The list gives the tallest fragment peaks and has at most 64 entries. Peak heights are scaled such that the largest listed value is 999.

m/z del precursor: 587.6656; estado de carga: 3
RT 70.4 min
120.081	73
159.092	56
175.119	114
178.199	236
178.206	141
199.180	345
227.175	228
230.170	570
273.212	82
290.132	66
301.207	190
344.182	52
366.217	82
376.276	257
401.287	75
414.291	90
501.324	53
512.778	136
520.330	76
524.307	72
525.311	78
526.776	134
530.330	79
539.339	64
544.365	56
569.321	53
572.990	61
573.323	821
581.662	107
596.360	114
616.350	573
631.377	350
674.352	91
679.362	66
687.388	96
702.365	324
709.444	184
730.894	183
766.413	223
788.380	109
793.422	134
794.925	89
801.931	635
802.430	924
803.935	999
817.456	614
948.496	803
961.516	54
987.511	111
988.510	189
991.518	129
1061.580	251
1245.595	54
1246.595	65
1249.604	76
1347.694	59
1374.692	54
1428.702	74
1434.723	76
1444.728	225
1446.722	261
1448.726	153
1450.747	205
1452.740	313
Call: (tmt)-ALSDALTELGYK(tmt), carrying a sodium ion in place of a proton (+21.982 Da) at an undetermined site (confidence 0.90)
Measured neutral mass: 1759.975 Da
Fragment matches: 230.17 is intact tag; 273.21 is a1; 301.21 is b1; 376.28 is y1; 414.29 is b2; 501.32 is b3; 539.34 is y2; 573.32 is y8 2+; 581.66 is prec-H2O 3+; 596.36 is y3; 616.35 is b4; 674.35 is y10 2+; 687.39 is b5; 709.44 is y4; 730.89 is y11 2+; 961.52 is y6; 1347.69 is y10

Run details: Organism of origin: Mus musculus. The digest was prepared with trypsin. Spectra were recorded on Orbitrap Fusion Lumos using HCD fragmentation.